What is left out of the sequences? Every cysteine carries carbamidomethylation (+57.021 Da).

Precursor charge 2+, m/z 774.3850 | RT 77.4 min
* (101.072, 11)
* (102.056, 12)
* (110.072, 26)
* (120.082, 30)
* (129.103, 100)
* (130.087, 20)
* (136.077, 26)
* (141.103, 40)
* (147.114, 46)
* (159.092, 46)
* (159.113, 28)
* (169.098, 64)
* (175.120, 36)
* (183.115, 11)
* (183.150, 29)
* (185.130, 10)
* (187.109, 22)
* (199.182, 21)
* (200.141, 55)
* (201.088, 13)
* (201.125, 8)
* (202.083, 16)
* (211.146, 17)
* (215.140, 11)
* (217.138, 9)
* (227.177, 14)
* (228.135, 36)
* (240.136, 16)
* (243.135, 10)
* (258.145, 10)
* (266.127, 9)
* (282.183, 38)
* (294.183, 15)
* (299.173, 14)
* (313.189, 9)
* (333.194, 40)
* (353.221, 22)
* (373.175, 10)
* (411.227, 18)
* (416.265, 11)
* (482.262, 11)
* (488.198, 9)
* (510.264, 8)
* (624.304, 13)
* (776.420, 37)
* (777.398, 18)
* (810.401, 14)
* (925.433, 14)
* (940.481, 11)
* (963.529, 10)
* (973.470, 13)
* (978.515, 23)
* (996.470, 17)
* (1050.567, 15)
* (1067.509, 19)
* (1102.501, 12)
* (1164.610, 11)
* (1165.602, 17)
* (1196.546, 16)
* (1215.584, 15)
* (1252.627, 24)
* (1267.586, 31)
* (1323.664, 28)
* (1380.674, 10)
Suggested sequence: [Acetyl]-SKDDKDLEEIWK
P(correct): 0.99
Monoisotopic mass: 1546.7515 Da; Mass error: +2.5 ppm; Intensity explained: 24%; Cleavages seen: 6 of 11; Protein match: Early meiotic induction protein 1 (CAALFM_C205020WA, Q59ZI6); Location: 2-13; Measured neutral mass: 1546.755 Da
Fragment matches:
102.056: a1
129.103: y1-H2O
130.087: y1-NH3
147.114: y1
159.092: immonium W
240.136: b2-H2O
258.145: b2
333.194: y2
373.175: b3
488.198: b4
1102.501: b9
1215.584: b10
Probable second peptide in the scan: APIAEAADSVNSEFK (2+, m/z 774.89): b2 169.098, b3 282.183, y2 294.183, b4 353.221, b5 482.262, y5 624.304, y7 810.401, y8 925.433, y9 996.470, y10 1067.509, y11 1196.546, y12 1267.586, y13 1380.674

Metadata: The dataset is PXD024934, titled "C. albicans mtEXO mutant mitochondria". The sample under study is from Candida albicans. Peptides were produced with trypsin as the protease. MS instrument: LTQ Orbitrap Elite | fragmentation: HCD.